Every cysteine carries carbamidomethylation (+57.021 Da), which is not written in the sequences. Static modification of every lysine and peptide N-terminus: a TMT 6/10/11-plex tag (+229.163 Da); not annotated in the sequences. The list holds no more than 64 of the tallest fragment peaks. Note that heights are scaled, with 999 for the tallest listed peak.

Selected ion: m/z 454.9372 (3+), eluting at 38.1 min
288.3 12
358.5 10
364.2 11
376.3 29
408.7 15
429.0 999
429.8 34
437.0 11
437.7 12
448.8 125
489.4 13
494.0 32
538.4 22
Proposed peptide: THGMAFIK
ID confidence: secure
Next best: none
Elemental formula: C57[13C]8H105N13[15N]2O14S | Calculated monoisotopic mass: 1361.7895 Da | Precursor mass error: +0.2 ppm | Cleavages seen: 2 of 7 | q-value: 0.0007 | Observed mass: 1361.790 Da | Order not fixed by the main ion series: T1-H2, G3-I7
Interpreted peaks:
376.3	y1
429.0	b6-H2O^2+
448.8	y6^2+

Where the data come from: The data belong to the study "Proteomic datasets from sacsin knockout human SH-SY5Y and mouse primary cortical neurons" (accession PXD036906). The biological material was derived from Mus musculus. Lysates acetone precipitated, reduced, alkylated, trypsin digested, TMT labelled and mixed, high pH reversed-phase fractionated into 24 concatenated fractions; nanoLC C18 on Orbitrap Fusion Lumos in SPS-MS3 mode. The proteins had been digested by trypsin. MS/MS fragmentation: CID. MS2 resolution: low (0.5 m/z tolerance).